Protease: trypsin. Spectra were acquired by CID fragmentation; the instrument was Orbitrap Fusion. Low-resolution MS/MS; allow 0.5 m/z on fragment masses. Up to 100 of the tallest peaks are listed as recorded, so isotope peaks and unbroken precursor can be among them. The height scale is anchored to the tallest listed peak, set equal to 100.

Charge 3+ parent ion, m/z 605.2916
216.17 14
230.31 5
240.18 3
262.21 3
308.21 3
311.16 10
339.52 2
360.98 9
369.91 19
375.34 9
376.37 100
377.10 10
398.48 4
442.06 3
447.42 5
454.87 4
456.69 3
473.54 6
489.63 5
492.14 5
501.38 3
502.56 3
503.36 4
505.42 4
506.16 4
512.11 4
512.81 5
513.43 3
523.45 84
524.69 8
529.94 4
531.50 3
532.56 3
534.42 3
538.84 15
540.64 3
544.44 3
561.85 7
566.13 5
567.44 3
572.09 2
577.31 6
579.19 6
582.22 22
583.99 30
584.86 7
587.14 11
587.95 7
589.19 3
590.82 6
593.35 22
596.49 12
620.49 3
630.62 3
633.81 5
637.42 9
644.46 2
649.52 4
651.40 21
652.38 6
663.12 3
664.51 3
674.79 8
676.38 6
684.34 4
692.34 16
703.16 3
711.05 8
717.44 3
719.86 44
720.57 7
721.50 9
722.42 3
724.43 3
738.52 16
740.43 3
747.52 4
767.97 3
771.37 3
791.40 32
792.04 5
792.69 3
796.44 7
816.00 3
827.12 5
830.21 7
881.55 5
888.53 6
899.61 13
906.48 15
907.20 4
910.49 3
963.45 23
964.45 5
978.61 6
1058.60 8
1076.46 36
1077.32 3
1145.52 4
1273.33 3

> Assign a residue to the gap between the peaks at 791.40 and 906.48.
With a residue mass of 115.03, aspartate (D) matches the gap of 115.08.

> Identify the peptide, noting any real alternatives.
TC[+57.0215]EDWVDGISQFK[+229.1629] - 99%

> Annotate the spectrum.
262.21 b2, 369.91 y4^2, 376.37 y1, 454.87 y6^2, 505.42 y2-18, 506.16 b4, 523.45 y2, 538.84 b9^2, 582.22 b10^2, 637.42 b11-18^2, 651.40 y3, 652.38 y3 13C, 692.34 b5, 711.05 b12-18^2, 719.86 b12^2, 721.50 y4-17, 722.42 y4-17 13C, 738.52 y4, 791.40 b6, 906.48 b7, 963.45 b8, 964.45 b8 13C, 1058.60 b9-18, 1076.46 b9, 1077.32 b9 13C, 1145.52 b10-18

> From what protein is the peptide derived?
Serine hydrolase BPHL (Bphl, Q8R164), residues 205 to 217.